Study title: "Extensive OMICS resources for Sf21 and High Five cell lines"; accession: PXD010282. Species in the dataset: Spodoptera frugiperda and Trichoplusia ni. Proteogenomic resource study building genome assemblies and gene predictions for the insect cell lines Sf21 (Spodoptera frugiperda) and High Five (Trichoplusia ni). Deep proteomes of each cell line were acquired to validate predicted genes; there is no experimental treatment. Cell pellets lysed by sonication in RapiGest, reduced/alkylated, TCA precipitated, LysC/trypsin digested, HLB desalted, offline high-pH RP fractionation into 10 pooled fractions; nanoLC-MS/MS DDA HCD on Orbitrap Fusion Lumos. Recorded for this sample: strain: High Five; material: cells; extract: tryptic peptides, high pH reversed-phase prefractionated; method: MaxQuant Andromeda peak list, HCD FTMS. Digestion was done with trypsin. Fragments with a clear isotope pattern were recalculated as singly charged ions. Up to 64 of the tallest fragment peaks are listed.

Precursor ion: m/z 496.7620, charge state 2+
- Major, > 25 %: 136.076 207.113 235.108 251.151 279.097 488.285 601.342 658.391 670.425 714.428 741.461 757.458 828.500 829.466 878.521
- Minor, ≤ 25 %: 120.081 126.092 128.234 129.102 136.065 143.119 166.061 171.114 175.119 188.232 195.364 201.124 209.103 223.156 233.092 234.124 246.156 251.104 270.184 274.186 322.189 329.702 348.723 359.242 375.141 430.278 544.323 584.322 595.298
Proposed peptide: YDLGNGVVR
Certainty: secure, 99%
Calculated mass: 991.5087 Da
Share of listed intensity explained: 36%
Cleavages seen: 7 of 8
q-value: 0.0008
Measured neutral mass: 991.509 Da
Order not shown by the fragments: G6-V7
Fragment annotation:
ion	m/z
immonium Y	136.08
y1	175.12
a2	251.10
y2	274.19
b2	279.10
y4	430.28
y5	544.32
y6-17	584.32
y6	601.34
y7	714.43
y8	829.47